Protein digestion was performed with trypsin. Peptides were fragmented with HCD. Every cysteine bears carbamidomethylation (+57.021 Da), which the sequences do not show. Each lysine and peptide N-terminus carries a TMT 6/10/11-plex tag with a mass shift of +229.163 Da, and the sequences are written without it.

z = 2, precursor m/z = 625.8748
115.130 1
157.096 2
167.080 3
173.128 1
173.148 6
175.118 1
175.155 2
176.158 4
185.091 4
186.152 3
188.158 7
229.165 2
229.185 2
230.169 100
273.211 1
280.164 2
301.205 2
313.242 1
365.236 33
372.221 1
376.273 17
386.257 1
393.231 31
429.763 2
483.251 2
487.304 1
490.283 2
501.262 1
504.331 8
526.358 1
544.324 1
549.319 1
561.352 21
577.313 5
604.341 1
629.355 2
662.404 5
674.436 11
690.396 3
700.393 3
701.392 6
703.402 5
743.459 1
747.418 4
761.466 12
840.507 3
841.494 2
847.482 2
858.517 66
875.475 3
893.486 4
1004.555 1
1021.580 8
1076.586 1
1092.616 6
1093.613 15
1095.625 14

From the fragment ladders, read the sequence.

A precursor at m/z 625.8748 with charge 2+ means a neutral mass of 1249.735 Da.

The y ions, taken from the C-terminus, build up from water plus a proton (19.018):
y1 376.273: +357.255 = K(+229.16)
y2 504.331: +128.058 = Q
y3 561.352: +57.021 = G
y4 674.436: +113.084 = L/I
y5 761.466: +87.030 = S
y6 858.517: +97.051 = P
Mass difference, last y ion to MH+: 392.23 = Y with the terminal +229.16

Reading from the N-terminal end, the b series starts at a proton (1.007):
b1 393.231: +392.224 = Y with the terminal +229.16
b2 490.283: +97.052 = P
b3 577.313: +87.030 = S
b4 690.396: +113.083 = L/I
b5 747.418: +57.022 = G
b6 875.475: +128.057 = Q
From the end of the b ladder to the whole peptide (MH+, less water): 357.26 = K(+229.16)

Matched to YPSLGQK, 1249.744 Da calc. Caveat: nothing in these steps tells L from I.

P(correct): 0.99
Peak assignments:
- 157.10: int PS-CO
- 167.08: int PS-H2O
- 185.09: int PS
- 230.17: cleaved tag
- 365.24: a1
- 376.27: y1
- 393.23: b1
- 429.76: y6²⁺
- 483.25: int PSLGQ
- 487.30: y2-NH3
- 490.28: b2
- 504.33: y2
- 544.32: y3-NH3
- 549.32: a3
- 561.35: y3
- 577.31: b3
- 662.40: a4
- 674.44: y4
- 690.40: b4
- 743.46: y5-H2O
- 747.42: b5
- 761.47: y5
- 840.51: y6-H2O
- 841.49: y6-NH3
- 847.48: a6
- 858.52: y6
- 875.48: b6